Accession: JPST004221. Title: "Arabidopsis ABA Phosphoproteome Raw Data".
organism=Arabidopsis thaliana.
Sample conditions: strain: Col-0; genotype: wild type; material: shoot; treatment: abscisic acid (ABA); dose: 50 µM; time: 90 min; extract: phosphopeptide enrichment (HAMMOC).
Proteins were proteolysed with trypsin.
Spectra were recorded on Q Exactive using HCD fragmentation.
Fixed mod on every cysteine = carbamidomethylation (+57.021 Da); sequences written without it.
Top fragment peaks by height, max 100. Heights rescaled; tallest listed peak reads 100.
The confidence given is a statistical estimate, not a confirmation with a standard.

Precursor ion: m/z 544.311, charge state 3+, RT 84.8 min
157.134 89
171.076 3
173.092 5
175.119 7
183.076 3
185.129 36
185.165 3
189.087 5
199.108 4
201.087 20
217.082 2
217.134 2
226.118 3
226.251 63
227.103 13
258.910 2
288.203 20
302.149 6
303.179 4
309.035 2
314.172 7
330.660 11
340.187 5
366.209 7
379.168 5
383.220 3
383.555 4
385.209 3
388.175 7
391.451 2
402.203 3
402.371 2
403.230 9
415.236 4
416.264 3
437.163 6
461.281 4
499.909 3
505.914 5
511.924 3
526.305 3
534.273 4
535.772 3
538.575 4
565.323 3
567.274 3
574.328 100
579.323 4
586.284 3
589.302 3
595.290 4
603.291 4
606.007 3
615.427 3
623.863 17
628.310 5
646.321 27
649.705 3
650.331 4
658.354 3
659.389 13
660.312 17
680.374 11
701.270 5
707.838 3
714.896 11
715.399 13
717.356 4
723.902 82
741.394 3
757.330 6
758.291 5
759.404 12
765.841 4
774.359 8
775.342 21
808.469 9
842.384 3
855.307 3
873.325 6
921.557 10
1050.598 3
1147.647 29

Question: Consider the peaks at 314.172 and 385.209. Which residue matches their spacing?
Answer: Difference 71.037, in line with alanine (A) (residue mass 71.037).

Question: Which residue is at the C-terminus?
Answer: R = arginine.

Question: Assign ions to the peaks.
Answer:
175.12	y1+
303.18	y3+
416.26	y4+
579.32	y5+
680.37	y6+
808.47	y7+
921.56	y8+
461.28	y8++
1050.60	y9+
1147.65	y10+
574.33	y10++
623.86	y11++
723.90	y13++
185.13	b2+
314.17	b3+
385.21	b4+
565.32	y10-H2O++
714.90	y13-H2O++
157.13	a2+
173.09	int EA-CO
183.08	int EA-H2O
199.11	int PE-CO
201.09	int EA
227.10	int PE
340.19	int PEL
715.40	y13-H2O++ M+1

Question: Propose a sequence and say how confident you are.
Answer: AIEAVPELKTYLGAR
ID confidence: 99%
Close rivals: n/a

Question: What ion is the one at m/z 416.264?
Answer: The m/z 416.264 peak is y4+, meaning the last 4 residues (LGAR), charge 1+.

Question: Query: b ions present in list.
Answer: b2, b3 and b4.